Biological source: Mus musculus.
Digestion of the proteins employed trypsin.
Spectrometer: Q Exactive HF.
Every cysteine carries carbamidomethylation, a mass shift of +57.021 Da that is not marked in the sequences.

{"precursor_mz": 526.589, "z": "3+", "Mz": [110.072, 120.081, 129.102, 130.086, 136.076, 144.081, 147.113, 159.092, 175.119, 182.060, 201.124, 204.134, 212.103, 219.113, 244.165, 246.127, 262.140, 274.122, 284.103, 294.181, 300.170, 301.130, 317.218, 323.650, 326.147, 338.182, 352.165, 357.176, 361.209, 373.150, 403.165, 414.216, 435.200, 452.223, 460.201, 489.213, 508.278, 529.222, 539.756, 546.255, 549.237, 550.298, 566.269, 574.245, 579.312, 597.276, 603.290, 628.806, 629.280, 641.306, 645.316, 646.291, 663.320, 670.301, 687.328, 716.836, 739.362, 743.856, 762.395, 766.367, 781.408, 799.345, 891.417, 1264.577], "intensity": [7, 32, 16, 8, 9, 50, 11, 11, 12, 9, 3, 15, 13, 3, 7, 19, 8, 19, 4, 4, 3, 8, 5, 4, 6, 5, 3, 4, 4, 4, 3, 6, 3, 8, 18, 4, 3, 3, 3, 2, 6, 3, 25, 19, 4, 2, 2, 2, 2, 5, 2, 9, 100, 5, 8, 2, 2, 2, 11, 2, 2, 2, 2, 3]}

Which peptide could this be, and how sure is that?
CLWNIEVPNNYR (prob. 99%)

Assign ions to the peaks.
136.076 -> Y immonium, 159.092 -> W immonium, 175.119 -> y_1, 212.103 -> int. PN, 246.127 -> a_2, 274.122 -> b_2, 300.170 -> int. LW, 301.130 -> int. WN, 323.650 -> y_5-NH3(2+), 326.147 -> int. PNN, 338.182 -> y_2, 357.176 -> int. NIE, 414.216 -> int. LWN, 435.200 -> y_3-NH3, 452.223 -> y_3, 460.201 -> b_3, 549.237 -> y_4-NH3, 566.269 -> y_4, 574.245 -> b_4, 646.291 -> y_5-NH3, 663.320 -> y_5, 670.301 -> b_5-NH3, 687.328 -> b_5, 762.395 -> y_6, 799.345 -> b_6-NH3

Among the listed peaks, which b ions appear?
b2, b3, b4 and b5.

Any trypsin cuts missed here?
There are none.

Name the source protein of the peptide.
Scavenger receptor cysteine-rich domain-containing protein DMBT1 (Dmbt1, Q60997), residues 1659 to 1670.

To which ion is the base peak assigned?
It is y_5 at m/z 663.320: the last 5 residues (PNNYR), charge 1+.